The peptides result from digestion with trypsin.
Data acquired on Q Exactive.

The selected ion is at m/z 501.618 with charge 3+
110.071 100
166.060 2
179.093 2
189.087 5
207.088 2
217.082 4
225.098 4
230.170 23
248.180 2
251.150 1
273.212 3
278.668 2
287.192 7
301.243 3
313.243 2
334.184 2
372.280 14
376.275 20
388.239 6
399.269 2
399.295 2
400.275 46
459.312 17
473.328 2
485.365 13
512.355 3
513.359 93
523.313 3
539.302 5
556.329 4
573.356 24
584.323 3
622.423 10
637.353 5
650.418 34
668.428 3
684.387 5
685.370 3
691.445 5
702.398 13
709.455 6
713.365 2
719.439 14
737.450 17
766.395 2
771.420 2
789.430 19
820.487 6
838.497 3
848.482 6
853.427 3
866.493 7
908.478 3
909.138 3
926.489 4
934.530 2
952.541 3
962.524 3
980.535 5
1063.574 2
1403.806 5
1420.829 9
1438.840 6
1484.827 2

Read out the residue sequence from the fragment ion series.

The precursor's neutral mass is 1501.832 Da, given m/z 501.618 and charge 3+.

y series | from C-terminus | start H2O + H+ (19.018):
y1 376.275: +357.257 = K(+229.16)
y2 523.313: +147.038 = M(+15.99)
y3 637.353: +114.040 = N
y4 766.395: +129.042 = E
y5 853.427: +87.032 = S
Last y -> MH+ (whole peptide): 649.41 = an unassigned stretch

Stepping through the b ions from the N-terminus, beginning from a proton (1.007):
b1 287.192: +286.185 = G with the terminal +229.16
b2 400.275: +113.083 = L/I
b3 513.359: +113.084 = L/I
b4 650.418: +137.059 = H
b5 737.450: +87.032 = S
b6 866.493: +129.043 = E
b7 980.535: +114.042 = N
Last b ion to whole peptide (MH+, less water): 504.29 = tentatively K(+229.16) + M(+15.99), order unknown

The match is [TMT6plex]-GIIHSENM[Oxidation]K[TMT6plex] (calculated mass 1501.833 Da). Caveat: nothing in these steps tells L from I.

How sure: 0.99
Matched peaks: 376.275 y1+ +K[TMT6plex] | 523.313 y2+ +M[Oxidation] | 637.353 y3+ +N | 766.395 y4+ +E | 853.427 y5+ +S | 287.192 b1+ +[TMT6plex]-G | 400.275 b2+ +I | 513.359 b3+ +I | 650.418 b4+ +H | 737.450 b5+ +S | 866.493 b6+ +E | 980.535 b7+ +N | 459.312 y2-CH4SO+ | 573.356 y3-CH4SO+ | 702.398 y4-CH4SO+ | 789.430 y5-CH4SO+ | 926.489 y6-CH4SO+ | 719.439 b5-H2O+ | 848.482 b6-H2O+ | 962.524 b7-H2O+ | 1063.574 b8-CH4SO+ | 372.280 a2+ | 485.365 a3+ | 622.423 a4+ | 709.455 a5+ | 838.497 a6+ | 952.541 a7+ | 189.087 internal SE-CO | 207.088 internal HS-H2O | 217.082 internal SE | 225.098 internal HS | 251.150 internal IH | 110.071 H immonium | 230.170 tag ion